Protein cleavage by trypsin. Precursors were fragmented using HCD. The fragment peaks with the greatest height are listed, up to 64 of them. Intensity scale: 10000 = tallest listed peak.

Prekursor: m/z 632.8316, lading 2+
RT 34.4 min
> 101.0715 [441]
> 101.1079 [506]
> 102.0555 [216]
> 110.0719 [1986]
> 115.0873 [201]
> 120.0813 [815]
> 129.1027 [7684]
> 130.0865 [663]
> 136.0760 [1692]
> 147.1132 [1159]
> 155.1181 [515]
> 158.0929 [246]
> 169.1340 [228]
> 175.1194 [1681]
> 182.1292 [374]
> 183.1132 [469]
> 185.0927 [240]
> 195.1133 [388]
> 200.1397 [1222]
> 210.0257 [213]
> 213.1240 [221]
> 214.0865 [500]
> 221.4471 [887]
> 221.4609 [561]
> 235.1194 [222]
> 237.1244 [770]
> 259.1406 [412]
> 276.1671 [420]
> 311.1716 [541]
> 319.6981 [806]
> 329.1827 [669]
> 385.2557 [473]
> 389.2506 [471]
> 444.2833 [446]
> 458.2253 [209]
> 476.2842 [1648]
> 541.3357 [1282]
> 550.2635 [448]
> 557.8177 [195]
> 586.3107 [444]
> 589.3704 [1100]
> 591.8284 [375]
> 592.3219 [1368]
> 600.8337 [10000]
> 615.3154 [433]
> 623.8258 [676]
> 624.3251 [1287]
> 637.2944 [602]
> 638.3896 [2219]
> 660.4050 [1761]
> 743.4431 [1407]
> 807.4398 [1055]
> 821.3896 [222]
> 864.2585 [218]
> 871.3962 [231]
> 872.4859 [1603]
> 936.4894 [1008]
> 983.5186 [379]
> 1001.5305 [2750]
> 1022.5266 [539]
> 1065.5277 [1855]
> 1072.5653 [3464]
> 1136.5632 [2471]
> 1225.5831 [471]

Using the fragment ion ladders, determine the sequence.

For precursor m/z 632.8316 and charge 2+: neutral mass 1263.649 Da.

y series, read from the C-terminus, starting from water plus a proton (19.018):
y1 175.1194: +156.1016 = R
y2 276.1671: +101.0477 = T
y3 389.2506: +113.0835 = L/I
y4 476.2842: +87.0336 = S
y5 589.3704: +113.0862 = L/I
y6 660.4050: +71.0346 = A
y7 807.4398: +147.0348 = M(+15.99)
y8 936.4894: +129.0496 = E
y9 1065.5277: +129.0383 = E
y10 1136.5632: +71.0355 = A
Interval from the last y ion to the full peptide (MH+): 128.09 = K

b series (read from the N-terminus; start 1.007, a proton):
b2 200.1397: +199.1324 = a gap, perhaps A + K
b3 329.1827: +129.0430 = E
b4 458.2253: +129.0426 = E

The match is the peptide KAEEM[+15.9949]ALSLTR. Its calculated mass is 1263.649 Da. Telling L from I takes more than these masses.

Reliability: 99%
Peak assignments: 101.11 -> a1, 102.06 -> imm(E), 158.09 -> y1-NH3, 175.12 -> y1, 182.13 -> b2-H2O, 183.11 -> b2-NH3, 200.14 -> b2, 259.14 -> y2-NH3, 276.17 -> y2, 311.17 -> b3-H2O, 329.18 -> b3, 389.25 -> y3, 458.23 -> b4, 476.28 -> y4, 589.37 -> y5, 600.83 -> precursor-CH4SO 2+, 623.83 -> precursor-H2O 2+, 624.33 -> precursor-NH3 2+, 660.41 -> y6, 743.44 -> y7-CH4SO, 807.44 -> y7, 872.49 -> y8-CH4SO, 936.49 -> y8, 1001.53 -> y9-CH4SO, 1065.53 -> y9, 1072.57 -> y10-CH4SO, 1136.56 -> y10